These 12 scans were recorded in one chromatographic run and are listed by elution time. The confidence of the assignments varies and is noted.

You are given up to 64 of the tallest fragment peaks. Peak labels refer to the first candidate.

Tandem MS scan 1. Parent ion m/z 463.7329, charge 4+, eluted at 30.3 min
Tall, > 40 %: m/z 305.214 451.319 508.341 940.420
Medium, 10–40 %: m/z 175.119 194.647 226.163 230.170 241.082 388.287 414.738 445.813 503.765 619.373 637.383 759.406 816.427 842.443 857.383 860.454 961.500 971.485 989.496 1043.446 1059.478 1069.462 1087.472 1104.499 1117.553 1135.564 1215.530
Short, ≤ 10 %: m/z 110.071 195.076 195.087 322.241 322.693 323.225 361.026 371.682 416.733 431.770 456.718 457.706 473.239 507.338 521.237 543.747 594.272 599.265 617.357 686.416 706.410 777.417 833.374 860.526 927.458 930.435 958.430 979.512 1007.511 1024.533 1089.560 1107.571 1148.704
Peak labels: 451.319 y1, 226.163 y1++, 508.341 y2, 637.383 y3, 371.682 b3++, 857.383 b4, 958.430 b5, 1087.472 b6, 1215.530 b7, 619.373 y3-H2O, 322.693 b3-H3PO4++, 759.406 b4-H3PO4, 860.454 b5-H3PO4, 940.420 b5-H2O, 989.496 b6-H3PO4, 1069.462 b6-H2O, 1117.553 b7-H3PO4, 599.265 b7-H2O++, 930.435 a5, 1059.478 a6, 305.214 whole tag
Best candidate: (tmtpro)-NRS(ph)DTEQEGK(tmtpro) (confidence 98%)
Formula: C60[13C]14H125N18[15N]4O30P
Calculated monoisotopic mass: 1850.9021 Da
Residues whose order the peaks leave open: N1-S3

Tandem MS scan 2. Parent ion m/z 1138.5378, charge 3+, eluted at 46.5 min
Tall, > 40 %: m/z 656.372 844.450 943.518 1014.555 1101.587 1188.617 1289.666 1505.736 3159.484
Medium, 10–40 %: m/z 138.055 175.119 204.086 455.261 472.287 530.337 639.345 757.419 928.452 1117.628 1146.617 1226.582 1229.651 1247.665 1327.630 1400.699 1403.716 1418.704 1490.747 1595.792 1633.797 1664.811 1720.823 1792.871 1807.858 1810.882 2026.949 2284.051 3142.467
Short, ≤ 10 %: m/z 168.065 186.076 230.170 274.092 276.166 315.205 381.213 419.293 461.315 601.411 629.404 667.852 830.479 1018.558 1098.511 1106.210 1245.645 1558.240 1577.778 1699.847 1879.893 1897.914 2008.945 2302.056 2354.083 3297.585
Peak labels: 175.119 y1, 276.166 y2, 472.287 y4, 656.372 y6, 757.419 y7, 844.450 y8, 943.518 y9, 1014.555 y10, 1101.587 y11, 1188.617 y12, 1289.666 y13, 1418.704 y14, 1505.736 y15, 1633.797 y16, 1720.823 y17, 1807.858 y18, 461.315 b1, 928.452 b5, 455.261 y4-NH3, 639.345 y6-NH3, 1400.699 y14-H2O, 530.337 b2-H3PO4, 629.404 b3-H3PO4, 315.205 b3-H3PO4++, 830.479 b5-H3PO4, 1018.558 b7-H3PO4, 1146.617 b8-H3PO4, 1226.582 b8-H2O, 1247.665 b9-H3PO4, 1327.630 b9-H2O, 667.852 b10-H3PO4++, 1595.792 b13-H3PO4, 1810.882 b15-H3PO4, 1897.914 b16-H3PO4, 2026.949 b17-H3PO4, 2302.056 b20-H3PO4, 381.213 int PSPV
Best candidate: (tmtpro)-RS(ph)VSNSTQTSSSSSQSETSSAVSTPSPVTR (confidence 98%)
Formula: C126[13C]7H227N40[15N]2O60P
Calculated monoisotopic mass: 3412.5916 Da
Residues whose order the peaks leave open: S2-N5, S6-S12, P25-S26, P27-V28

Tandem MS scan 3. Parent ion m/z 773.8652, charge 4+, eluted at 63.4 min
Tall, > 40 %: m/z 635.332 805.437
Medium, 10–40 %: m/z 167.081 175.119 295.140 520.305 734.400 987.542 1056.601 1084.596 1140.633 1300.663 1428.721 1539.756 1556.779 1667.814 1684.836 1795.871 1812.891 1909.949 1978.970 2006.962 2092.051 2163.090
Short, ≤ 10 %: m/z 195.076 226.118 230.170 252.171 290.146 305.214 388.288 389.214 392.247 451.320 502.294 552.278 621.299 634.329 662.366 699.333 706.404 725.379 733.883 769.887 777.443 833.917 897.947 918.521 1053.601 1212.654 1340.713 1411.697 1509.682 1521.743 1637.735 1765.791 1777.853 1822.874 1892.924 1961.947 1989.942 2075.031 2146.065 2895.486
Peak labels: 175.119 y1, 290.146 y2, 389.214 y3, 552.278 y4, 392.247 b1, 520.305 b2, 635.332 b3, 734.400 b4, 805.437 b5, 918.521 b6, 621.299 y5-H3PO4, 1053.601 y6-H3PO4, 1140.633 y7-H3PO4, 1300.663 y8-H3PO4, 1428.721 y9-H3PO4, 1509.682 y9-NH3, 1556.779 y10-H3PO4, 1637.735 y10-NH3, 1684.836 y11-H3PO4, 1765.791 y11-NH3, 1812.891 y12-H3PO4, 1909.949 y13-H3PO4, 502.294 b2-H2O, 987.542 b7-H3PO4, 1084.596 b8-H3PO4, 1212.654 b9-H3PO4, 1340.713 b10-H3PO4, 706.404 a4, 777.443 a5, 226.118 int PQ, 305.214 whole tag
Best candidate: (tmtpro)-SQDVAIS(ph)PQQQQC(cam)SK(tmtpro)S(ph)YVDR (confidence 98%)
Formula: C111[13C]14H206N32[15N]4O48P2S
Calculated monoisotopic mass: 3091.4332 Da
Residues whose order the peaks leave open: S7-S16

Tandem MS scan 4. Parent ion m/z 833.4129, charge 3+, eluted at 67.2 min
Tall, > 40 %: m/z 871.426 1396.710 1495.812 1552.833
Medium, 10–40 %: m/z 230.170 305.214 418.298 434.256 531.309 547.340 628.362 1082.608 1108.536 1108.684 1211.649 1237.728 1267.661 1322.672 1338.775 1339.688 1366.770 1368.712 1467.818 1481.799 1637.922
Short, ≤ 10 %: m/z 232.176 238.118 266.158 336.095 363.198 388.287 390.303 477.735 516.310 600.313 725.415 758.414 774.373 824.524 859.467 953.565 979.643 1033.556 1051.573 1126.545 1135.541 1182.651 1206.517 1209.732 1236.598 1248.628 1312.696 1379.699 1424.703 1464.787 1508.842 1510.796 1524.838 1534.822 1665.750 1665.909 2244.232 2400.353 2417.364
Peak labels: 363.198 y3, 774.373 y7, 871.426 y8, 1206.517 y11, 434.256 b1, 531.309 b2, 628.362 b3, 725.415 b4, 1051.573 b7, 477.735 y9-H3PO4++, 1108.536 y11-H3PO4, 1236.598 y13-H3PO4, 1033.556 b7-H2O, 336.095 int PGT(ph), 305.214 whole tag
Best candidate: (tmtpro)-EPPPPQTLGAPGT(ph)PPQADSTR (confidence 99%)
Formula: C99[13C]7H170N27[15N]2O38P
Calculated monoisotopic mass: 2497.2175 Da
Residues whose order the peaks leave open: P5-T7, L8-A10, P11-T13, P15-D18, S19-R21

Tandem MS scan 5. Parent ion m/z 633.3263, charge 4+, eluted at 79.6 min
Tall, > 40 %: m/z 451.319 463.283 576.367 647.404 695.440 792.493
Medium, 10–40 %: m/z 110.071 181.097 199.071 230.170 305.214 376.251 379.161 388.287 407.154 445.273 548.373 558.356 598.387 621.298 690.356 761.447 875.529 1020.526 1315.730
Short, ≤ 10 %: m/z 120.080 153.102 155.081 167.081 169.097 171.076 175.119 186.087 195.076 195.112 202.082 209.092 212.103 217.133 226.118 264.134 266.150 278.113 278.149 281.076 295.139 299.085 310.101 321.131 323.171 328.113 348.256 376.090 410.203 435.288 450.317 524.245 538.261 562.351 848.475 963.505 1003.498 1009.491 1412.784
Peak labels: 451.319 y1, 598.387 y2, 695.440 y3, 792.493 y4, 376.251 b1, 463.283 b2, 576.367 b3, 647.404 b4, 761.447 b5, 848.475 b6, 963.505 b7, 1020.526 b8, 875.529 y5-H3PO4, 1315.730 y10-H3PO4, 1412.784 y11-H3PO4, 445.273 b2-H2O, 558.356 b3-H2O, 1003.498 b8-NH3, 348.256 a1, 435.288 a2, 548.373 a3, 155.081 int GP, 169.097 int PA, 186.087 int AN, 195.112 int PP, 202.082 int NS, 226.118 int PAG, 266.150 int PPA, 323.171 int GPPA, 410.203 int PPAGS, 538.261 int PPAGSQ, 120.080 imm F, 305.214 whole tag
Best candidate: (tmtpro)-ASIANSDGPPAGSQT(ph)PPFK(tmtpro) (confidence 90%); (tmtpro)-ASIANSDGPPAGS(ph)QTPPFK(tmtpro) (confidence 10%)
Formula: C96[13C]14H175N24[15N]4O37P
Calculated monoisotopic mass: 2529.2762 Da
Residues whose order the peaks leave open: P9-T15

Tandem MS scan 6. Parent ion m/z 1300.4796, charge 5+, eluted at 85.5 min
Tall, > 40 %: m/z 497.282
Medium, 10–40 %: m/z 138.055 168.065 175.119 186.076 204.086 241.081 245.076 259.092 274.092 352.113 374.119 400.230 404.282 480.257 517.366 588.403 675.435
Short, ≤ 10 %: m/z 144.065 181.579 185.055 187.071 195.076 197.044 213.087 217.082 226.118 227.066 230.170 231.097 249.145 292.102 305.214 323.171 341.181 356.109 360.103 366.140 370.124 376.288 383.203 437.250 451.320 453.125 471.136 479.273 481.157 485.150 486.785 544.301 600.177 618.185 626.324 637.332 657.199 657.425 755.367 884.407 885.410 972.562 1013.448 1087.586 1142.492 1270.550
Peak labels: no assignments
Best candidate: not identified

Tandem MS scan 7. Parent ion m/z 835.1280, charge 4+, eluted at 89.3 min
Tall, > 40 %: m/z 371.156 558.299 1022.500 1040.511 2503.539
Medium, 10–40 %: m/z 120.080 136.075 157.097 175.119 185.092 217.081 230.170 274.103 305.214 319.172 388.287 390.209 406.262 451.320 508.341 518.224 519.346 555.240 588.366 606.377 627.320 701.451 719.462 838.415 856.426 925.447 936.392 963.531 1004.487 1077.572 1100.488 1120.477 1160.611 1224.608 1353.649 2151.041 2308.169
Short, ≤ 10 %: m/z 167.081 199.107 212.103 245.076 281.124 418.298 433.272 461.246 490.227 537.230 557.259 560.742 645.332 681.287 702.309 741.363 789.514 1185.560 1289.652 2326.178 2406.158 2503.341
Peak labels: 175.119 y1, 319.172 y3, 390.209 y4, 461.246 y5, 558.299 y6, 936.392 y9, 1120.477 y11, 560.742 y11++, 406.262 b1, 519.346 b2, 606.377 b3, 719.462 b4, 963.531 b6, 1077.572 b7, 1224.608 b8, 1353.649 b9, 627.320 y7-H3PO4, 741.363 y8-H3PO4, 838.415 y9-H3PO4, 925.447 y10-H3PO4, 1022.500 y11-H3PO4, 1185.560 y12-H3PO4, 588.366 b3-H2O, 701.451 b4-H2O, 1160.611 b8-CH4SO, 1289.652 b9-CH4SO, 157.097 int PS-CO, 167.081 int PS-H2O, 185.092 int PS, 199.107 int PT, 212.103 int PN, 217.081 int DE-CO, 245.076 int DE, 274.103 int TGD, 371.156 int PTGD, 518.224 int PTGDF, 555.240 int PSPTGD, 681.287 int PTGDFY, 120.080 imm F, 136.075 imm Y, 305.214 whole tag
Best candidate: (tmtpro)-TISIDENM(ox)EPSPTGDFYPSPNS(ph)PAAGSR (confidence 95%)
Formula: C133[13C]7H215N34[15N]2O54PS
Calculated monoisotopic mass: 3336.4818 Da
Residues whose order the peaks leave open: D5-E6, P10-Y17, P18-S19, P20-S22, G26-S27

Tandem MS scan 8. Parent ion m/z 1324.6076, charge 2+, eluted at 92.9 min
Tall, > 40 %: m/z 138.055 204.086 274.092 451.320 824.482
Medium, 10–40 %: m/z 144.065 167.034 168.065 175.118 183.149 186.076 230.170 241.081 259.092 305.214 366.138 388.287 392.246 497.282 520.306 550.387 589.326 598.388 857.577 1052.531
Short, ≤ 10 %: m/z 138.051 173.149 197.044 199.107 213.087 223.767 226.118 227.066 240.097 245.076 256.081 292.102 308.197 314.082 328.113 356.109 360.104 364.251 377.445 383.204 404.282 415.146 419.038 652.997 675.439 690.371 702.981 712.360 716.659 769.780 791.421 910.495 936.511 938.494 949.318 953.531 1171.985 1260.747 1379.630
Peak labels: 451.320 y1, 598.388 y2, 824.482 y4, 953.531 y5, 392.246 b1, 520.306 b2, 589.326 b3-H3PO4, 690.371 b4-H3PO4, 791.421 b5-H3PO4, 938.494 b6-H3PO4, 1052.531 b7-H3PO4, 1379.630 b10-H3PO4, 364.251 a1, 328.113 int PDD, 305.214 whole tag
Best candidate: (tmtpro)-SQS(ph)TTFNPDDMSEPEFK(tmtpro) (confidence 65%); (tmtpro)-SQST(ph)TFNPDDMSEPEFK(tmtpro) (confidence 20%); (tmtpro)-SQSTT(ph)FNPDDMSEPEFK(tmtpro) (confidence 15%)

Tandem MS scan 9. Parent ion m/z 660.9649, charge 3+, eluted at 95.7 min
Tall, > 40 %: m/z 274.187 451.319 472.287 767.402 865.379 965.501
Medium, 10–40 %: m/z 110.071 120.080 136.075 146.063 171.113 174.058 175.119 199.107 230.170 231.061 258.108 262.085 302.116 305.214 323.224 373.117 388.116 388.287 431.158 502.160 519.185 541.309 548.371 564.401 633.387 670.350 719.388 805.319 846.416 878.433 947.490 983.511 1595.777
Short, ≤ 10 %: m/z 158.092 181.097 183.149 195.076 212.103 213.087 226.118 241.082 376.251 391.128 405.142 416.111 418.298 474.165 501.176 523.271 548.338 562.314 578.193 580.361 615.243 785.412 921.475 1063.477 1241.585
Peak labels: 175.119 y1, 472.287 y4, 865.379 y7, 1063.477 y9, 174.058 b1, 302.116 b2, 431.158 b3, 578.193 b4, 805.319 b6, 158.092 y1-NH3, 541.309 y5-H3PO4, 670.350 y6-H3PO4, 767.402 y7-H3PO4, 965.501 y9-H3PO4, 146.063 a1, 373.117 int EM(ox)N-H2O, 391.128 int EM(ox)N, 405.142 int QEM(ox), 519.185 int QEM(ox)N
Best candidate: (ac)-MQEM(ox)NLLPTPES(ph)PVTR (confidence 99%)
Formula: C80H134N21O31PS2
Calculated monoisotopic mass: 1979.8734 Da
Residues whose order the peaks leave open: N5-L6, P8-T9, P10-S12, P13-T15

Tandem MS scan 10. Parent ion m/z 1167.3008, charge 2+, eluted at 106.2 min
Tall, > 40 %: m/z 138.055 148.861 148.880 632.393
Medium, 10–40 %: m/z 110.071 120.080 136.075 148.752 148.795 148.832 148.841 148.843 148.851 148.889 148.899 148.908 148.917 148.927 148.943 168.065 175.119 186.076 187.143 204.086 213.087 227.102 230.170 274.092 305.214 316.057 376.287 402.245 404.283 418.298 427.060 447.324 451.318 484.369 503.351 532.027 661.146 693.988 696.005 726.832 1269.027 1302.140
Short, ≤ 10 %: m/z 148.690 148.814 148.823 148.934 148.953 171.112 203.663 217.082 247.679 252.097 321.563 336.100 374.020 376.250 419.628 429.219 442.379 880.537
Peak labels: no assignments
Best candidate: not identified

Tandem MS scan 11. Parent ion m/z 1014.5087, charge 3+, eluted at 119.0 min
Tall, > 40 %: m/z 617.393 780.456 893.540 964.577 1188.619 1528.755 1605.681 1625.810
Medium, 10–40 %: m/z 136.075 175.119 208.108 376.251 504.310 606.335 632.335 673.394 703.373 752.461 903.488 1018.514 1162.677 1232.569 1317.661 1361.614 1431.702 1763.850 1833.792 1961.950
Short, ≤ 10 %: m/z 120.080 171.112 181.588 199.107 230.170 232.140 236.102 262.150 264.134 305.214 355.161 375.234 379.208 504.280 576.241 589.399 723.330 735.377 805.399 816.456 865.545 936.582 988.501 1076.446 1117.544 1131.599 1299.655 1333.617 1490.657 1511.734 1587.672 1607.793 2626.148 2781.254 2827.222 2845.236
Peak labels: 175.119 y1, 262.150 y2, 375.234 y3, 504.280 y4, 632.335 y5, 703.373 y6, 816.456 y7, 903.488 y8, 1018.514 y9, 1131.599 y10, 1188.619 y11, 1317.661 y12, 1431.702 y13, 1528.755 y14, 1625.810 y15, 376.251 b1, 504.310 b2, 617.393 b3, 780.456 b4, 893.540 b5, 964.577 b6, 1162.677 b8, 1299.655 y12-H2O, 1511.734 y14-NH3, 1607.793 y15-H2O, 589.399 a3, 752.461 a4, 865.545 a5, 936.582 a6, 171.112 int GL, 199.107 int PT, 136.075 imm Y, 305.214 whole tag
Best candidate: (tmtpro)-AQLYLAPTSS(ph)PPNEGLDSLAQELSR (confidence 85%); (tmtpro)-AQLYLAPTS(ph)SPPNEGLDSLAQELSR (confidence 15%)
Formula: C123[13C]7H211N32[15N]2O47P
Calculated monoisotopic mass: 3040.5079 Da
Residues whose order the peaks leave open: P7-T8, S9-S10

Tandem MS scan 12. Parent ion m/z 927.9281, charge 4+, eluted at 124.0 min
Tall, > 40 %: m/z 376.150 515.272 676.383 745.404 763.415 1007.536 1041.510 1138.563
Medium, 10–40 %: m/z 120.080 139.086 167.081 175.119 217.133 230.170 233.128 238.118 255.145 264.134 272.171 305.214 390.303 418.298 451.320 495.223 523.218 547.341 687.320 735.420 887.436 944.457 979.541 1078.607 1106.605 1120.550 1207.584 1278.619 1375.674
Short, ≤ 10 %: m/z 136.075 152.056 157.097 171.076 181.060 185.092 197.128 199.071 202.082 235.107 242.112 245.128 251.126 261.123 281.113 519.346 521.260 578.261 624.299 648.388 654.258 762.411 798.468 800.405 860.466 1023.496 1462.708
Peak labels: 175.119 y1, 272.171 y2, 515.272 y4, 687.320 y6, 800.405 y7, 887.436 y8, 944.457 y9, 1041.510 y10, 521.260 y10++, 1138.563 y11, 418.298 b1, 547.341 b2, 676.383 b3, 763.415 b4, 860.466 b5, 1007.536 b6, 1106.605 b7, 255.145 y2-NH3, 1023.496 y10-H2O, 1120.550 y11-H2O, 1207.584 y12-H3PO4, 1278.619 y13-H3PO4, 1375.674 y14-H3PO4, 1462.708 y15-H3PO4, 745.404 b4-H2O, 390.303 a1, 519.346 a2, 648.388 a3, 735.420 a4, 979.541 a6, 1078.607 a7, 157.097 int SP-CO, 167.081 int SP-H2O, 185.092 int SP, 197.128 int VP, 202.082 int NS, 217.133 int PF-CO, 233.128 int PY-CO, 242.112 int PGS, 245.128 int PF, 261.123 int PY, 376.150 int PYD, 523.218 int PYDF, 654.258 int PYDFM, 120.080 imm F, 136.075 imm Y, 305.214 whole tag
Best candidate: (tmtpro)-LEESPFVPYDFMNSSTSPAS(ph)PPGSIGDGWPR (confidence 99%)
Formula: C157[13C]7H240N37[15N]2O55PS
Calculated monoisotopic mass: 3707.6816 Da
Residues whose order the peaks leave open: P8-S20, G26-D27, G28-W29

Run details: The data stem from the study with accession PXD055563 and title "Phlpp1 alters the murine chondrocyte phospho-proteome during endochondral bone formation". This sample is of Mus musculus origin. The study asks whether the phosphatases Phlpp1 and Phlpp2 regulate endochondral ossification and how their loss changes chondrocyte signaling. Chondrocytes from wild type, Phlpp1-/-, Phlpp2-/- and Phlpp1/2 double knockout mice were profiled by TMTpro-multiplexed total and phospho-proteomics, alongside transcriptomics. The sample: material: chondrocytes; extract: phosphopeptide enriched (Fe-NTA); fraction: 11. The protease used was trypsin. MS used: Orbitrap Fusion Lumos.